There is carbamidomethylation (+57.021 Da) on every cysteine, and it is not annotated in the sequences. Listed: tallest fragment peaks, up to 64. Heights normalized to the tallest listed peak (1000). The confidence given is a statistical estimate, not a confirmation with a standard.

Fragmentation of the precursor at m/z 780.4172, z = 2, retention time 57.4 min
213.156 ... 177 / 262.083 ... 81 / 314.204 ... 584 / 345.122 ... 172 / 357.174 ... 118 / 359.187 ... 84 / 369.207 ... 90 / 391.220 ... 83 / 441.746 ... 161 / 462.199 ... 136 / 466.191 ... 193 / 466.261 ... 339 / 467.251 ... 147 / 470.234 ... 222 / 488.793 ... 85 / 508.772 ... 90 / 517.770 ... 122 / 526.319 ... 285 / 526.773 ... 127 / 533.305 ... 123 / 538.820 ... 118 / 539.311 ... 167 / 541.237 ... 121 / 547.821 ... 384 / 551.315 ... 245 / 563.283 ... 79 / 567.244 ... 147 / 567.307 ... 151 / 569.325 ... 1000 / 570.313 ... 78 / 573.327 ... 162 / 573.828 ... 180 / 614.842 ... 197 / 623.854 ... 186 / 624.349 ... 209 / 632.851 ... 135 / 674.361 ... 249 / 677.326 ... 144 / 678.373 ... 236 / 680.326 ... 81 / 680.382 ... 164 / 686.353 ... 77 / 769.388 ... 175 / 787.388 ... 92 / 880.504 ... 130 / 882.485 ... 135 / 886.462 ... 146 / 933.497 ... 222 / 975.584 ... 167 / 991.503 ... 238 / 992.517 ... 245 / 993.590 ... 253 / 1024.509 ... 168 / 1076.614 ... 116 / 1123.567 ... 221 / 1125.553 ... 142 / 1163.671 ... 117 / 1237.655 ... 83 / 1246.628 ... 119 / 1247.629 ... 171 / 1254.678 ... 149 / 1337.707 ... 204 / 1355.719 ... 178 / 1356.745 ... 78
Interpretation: LVTPTPGLTLTCTVS, 0.55; alternatively LVTPTGPLTLTCTVS, 0.45
Observed mass: 1558.820 Da
Explained peaks (top candidate): 466.191 -> y4; 567.244 -> y5 +T; 680.326 -> y6 +L; 1246.628 -> y12; 213.156 -> b2 +LV; 314.204 -> b3 +T; 880.504 -> b9; 993.590 -> b10 +L; 1254.678 -> b12 +TC; 1355.719 -> b13 +T; 975.584 -> b10-H2O; 1076.614 -> b11-H2O; 1337.707 -> b13-H2O; 462.199 -> int(TCTV); 466.261 -> int(PTPGL); 567.307 -> int(PTPGLT); 1247.629 -> y12 isotope

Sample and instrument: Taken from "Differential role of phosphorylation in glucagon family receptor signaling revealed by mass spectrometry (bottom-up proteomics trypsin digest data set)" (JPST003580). This one is from Homo sapiens. The study asks which C-terminal tail residues of glucagon-family class B1 GPCRs (GCGR, GIPR, GLP-1R) become phosphorylated after agonist stimulation. In this bottom-up dataset, HEK293-derived cells transiently expressing FLAG-tagged GCGR or GIPR were stimulated for 10 min with 1 µM native peptide agonist or DMSO vehicle. In a further GCGR experiment, cells were treated with a biotinylated agonist or antagonist and the receptor was enriched on streptavidin. Receptors were immunoprecipitated or enriched and digested with trypsin for phosphopeptide quantification. The sample: strain: FreeStyle 293-F; material: cells; treatment: vehicle (DMSO); time: 10 min. Enzyme used for proteolysis: trypsin.